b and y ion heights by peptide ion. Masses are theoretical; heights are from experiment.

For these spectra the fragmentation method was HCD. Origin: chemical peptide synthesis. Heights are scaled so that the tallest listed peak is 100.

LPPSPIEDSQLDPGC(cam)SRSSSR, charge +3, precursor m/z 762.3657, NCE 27
175.119	3 y1
211.144	31 b2
395.229	5 b4
497.230	82 y9 2+
718.831	17 y13 2+
776.344	7 y14 2+
840.866	15 y15 2+
945.934	44 y17 2+
989.450	15 y18 2+
993.453	28 y9
1037.977	100 y19 2+
1292.637	4 b12

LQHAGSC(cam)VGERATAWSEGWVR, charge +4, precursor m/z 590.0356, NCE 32
175.119	34 y1
242.150	20 b2
259.148	3 y4 2+
274.187	18 y2
377.669	3 b7 2+
379.209	22 b3
450.246	11 b4
460.267	14 y3
507.267	5 b5
517.288	100 y4
542.260	2 b15 3+
594.299	4 b6
633.804	5 b12 2+
646.331	42 y5
684.328	19 b13 2+
719.846	41 b14 2+
724.357	4 y12 2+
733.363	56 y6
752.868	34 y13 2+
754.330	11 b7
802.402	11 y14 2+
812.886	8 b15 2+
856.402	7 b16 2+
919.442	5 y7

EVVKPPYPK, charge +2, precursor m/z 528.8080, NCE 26
147.113	4 y1
229.118	30 b2
244.166	54 y2
325.697	1 b6 2+
328.187	8 b3
365.218	9 y6 2+
407.229	3 y3
414.753	13 y7 2+
456.282	1 b4
464.287	8 y8 2+
504.282	4 y4
601.334	100 y5
729.429	31 y6
813.451	24 b7
828.498	56 y7
910.503	1 b8